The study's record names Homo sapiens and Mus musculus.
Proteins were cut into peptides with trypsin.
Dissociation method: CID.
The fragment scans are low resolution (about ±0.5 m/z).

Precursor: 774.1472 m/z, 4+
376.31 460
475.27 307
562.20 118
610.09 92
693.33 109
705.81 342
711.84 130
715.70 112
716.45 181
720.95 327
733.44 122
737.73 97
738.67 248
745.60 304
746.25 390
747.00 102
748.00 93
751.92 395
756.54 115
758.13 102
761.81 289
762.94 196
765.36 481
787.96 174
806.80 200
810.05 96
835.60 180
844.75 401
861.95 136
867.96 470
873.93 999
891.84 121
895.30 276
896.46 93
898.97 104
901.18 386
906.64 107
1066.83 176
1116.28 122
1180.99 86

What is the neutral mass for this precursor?
By the relation M = (m/z − 1.00728) × 4, M is 3092.560 Da.

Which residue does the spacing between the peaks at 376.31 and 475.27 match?
Measured gap 98.96 versus residue mass 99.07: a match to valine (V).

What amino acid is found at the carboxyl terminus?
K (lysine).

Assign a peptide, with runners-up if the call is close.
(+229.16)-EHFVFTDNDGQVYHLTVEGNSVK(+229.16)
Assignment confidence: very strong
Close rivals: none

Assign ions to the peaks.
{"y_1": 376.31, "y_2": 475.27, "y_3": 562.20, "y_5": 733.44, "y_11^2": 738.67, "b_12^2": 810.05, "b_13^2": 891.84, "b_16^2": 1066.83, "b_16^3": 711.84, "b_18^2": 1180.99, "b_19^3": 806.80, "b_20^3": 844.75, "b_21^3": 873.93, "y_5-17": 716.45, "y_12^2 or b_18^3": 787.96}

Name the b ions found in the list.
b12, b13, b16, b18, b19, b20 and b21.